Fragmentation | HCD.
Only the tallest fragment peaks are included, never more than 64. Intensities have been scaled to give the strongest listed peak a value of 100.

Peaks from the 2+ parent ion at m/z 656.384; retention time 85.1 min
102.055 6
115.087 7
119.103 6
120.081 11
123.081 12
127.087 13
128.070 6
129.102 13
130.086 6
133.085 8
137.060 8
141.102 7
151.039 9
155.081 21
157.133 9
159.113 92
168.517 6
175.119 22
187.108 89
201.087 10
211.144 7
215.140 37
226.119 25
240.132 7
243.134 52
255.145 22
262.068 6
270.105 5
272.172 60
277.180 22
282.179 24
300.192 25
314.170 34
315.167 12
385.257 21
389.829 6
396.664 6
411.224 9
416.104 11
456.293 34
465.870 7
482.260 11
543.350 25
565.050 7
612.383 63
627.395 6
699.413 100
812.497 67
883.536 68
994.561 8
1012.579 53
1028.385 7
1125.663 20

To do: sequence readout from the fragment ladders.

Precursor neutral mass is 1310.753 Da (m/z 656.384, charge state 2+).

Series: y; read from: C-terminus; start: water plus a proton (19.018):
y1 175.119: +156.101 = R
y2 272.172: +97.053 = P
y3 385.257: +113.085 = L/I
y4 456.293: +71.036 = A
y? 612.383: +156.090 = a gap consistent with R, or G + V
y? 699.413: +87.030 = S
y? 812.497: +113.084 = L/I
y? 883.536: +71.039 = A
y? 1012.579: +129.043 = E
y? 1125.663: +113.084 = L/I
Last y ion to MH+: 186.10 = a gap consistent with W, or S + V

The b ladder begins at 1.007 (a proton) and is read from the N-terminus:
b2 187.108: +186.101 = a gap consistent with S + V
b3 300.192: +113.084 = L/I

Partial sequence: [gap 186.101]LEALS[gap 156.090]ALPR. Read L as L or I.

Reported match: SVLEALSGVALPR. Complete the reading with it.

SV accounts for the 186.101 gap (calc. 186.100).
GV accounts for the 156.090 gap (calc. 156.090).
Calculated mass 1310.756 Da; observed 1310.753 Da.

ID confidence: 0.99
Fragment matches: 102.055 imm. E, 159.113 a_2, 175.119 y_1, 187.108 b_2, 201.087 int(EA), 211.144 int(LP), 215.140 int(LE-CO), 243.134 int(LE), 255.145 y_2-NH3, 272.172 y_2, 282.179 b_3-H2O, 300.192 b_3, 314.170 int(LEA), 315.167 int(SGVA), 385.257 y_3, 411.224 b_4-H2O, 456.293 y_4, 482.260 b_5-H2O, 612.383 y_6, 699.413 y_7, 812.497 y_8, 883.536 y_9, 994.561 y_10-H2O, 1012.579 y_10, 1125.663 y_11